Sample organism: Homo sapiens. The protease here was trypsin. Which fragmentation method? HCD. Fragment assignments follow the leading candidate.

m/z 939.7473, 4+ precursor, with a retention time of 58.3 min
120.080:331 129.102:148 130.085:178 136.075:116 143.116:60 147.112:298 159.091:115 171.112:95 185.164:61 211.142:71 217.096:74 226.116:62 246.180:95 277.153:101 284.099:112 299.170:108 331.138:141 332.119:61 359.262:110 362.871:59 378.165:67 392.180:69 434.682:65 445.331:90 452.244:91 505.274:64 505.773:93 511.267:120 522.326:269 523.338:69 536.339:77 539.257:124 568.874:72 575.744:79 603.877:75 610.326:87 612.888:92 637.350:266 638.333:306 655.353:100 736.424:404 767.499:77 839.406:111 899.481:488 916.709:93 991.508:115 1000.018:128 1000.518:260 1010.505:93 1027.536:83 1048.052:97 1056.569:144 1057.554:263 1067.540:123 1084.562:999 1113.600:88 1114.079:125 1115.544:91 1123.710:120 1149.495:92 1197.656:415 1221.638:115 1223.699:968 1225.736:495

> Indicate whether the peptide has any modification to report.
Yes. On the peptide: oxidation on M14.

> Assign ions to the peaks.
y(1)+ at 147.112, y(2)+ at 246.180, y(3)+ at 359.262, y(4)+ at 522.326, y(5)+ at 637.350, y(6)+ at 736.424, y(7)+ at 899.481, y(8)+ at 1027.536, y(9)+ at 1084.562, y(10)+ at 1197.656, b(2)++ at 129.102, b(7)+ at 767.499, b(11)+ at 1123.710, b(12)++ at 612.888, b(19)++ at 1000.018, b(20)++ at 1056.569, b(21)++ at 1113.600, y(1)-NH3+ at 130.085, y(8)-NH3+ at 1010.505, y(8)-H2O++ at 505.274, y(9)-NH3+ at 1067.540, b(12)-H2O++ at 603.877, b(19)-NH3++ at 991.508, b(20)-NH3++ at 1048.052, b(23)-H2O++ at 1221.638, internal-GL-CO at 143.116, internal-GL at 171.112, internal-YL at 277.153, internal-LQG at 299.170, internal-YVD at 378.165, internal-DYL at 392.180, Imm-F at 120.080, Imm-Y at 136.075, b(19)++ isotope at 1000.518

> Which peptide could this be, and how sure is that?
- KKLQGLVAATITPM[+15.9949]TENGEINFSVIGQYVDYLVK, probability 0.99

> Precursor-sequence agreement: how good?
The expected m/z is 939.7537, making the error -6.8 ppm.

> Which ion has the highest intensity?
At m/z 1084.562: y(9)+, corresponding to the last 9 residues (GQYVDYLVK), charge 1+.